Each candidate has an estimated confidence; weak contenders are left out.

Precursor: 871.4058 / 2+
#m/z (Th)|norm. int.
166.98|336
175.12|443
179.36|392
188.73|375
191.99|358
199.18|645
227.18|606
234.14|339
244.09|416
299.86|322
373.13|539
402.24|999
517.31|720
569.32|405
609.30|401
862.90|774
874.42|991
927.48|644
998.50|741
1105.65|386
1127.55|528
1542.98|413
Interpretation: NEEELEKNFESAFR
Probability correct: 0.90
PTMs: none
Calculated monoisotopic mass: 1740.7955 Da
Error: +0.9 ppm
Bonds covered: 6 of 13
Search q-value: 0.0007
Protein: Biotin carboxylase (accC2, O67449)
Location: 172-185
Organism: Aquifex aeolicus
Precursor neutral mass: 1740.797 Da
Stretches of unproven order: N1-E2, E4-L5, K7-F9, E10-F13
Peak identities: 175.12 = y1, 244.09 = b2, 373.13 = b3, 609.30 = y5, 862.90 = p-NH3++, 998.50 = y8, 1127.55 = y9

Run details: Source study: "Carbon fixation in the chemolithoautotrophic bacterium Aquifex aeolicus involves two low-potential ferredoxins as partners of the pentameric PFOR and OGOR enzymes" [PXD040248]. Sample organism: Aquifex aeolicus. The sample: strain: VF5; material: cells; medium: SME mineral medium with H2/CO2 and thiosulfate; time: late exponential phase; extract: soluble fraction. The protease used was trypsin. Instrument and fragmentation method: Q Exactive, HCD.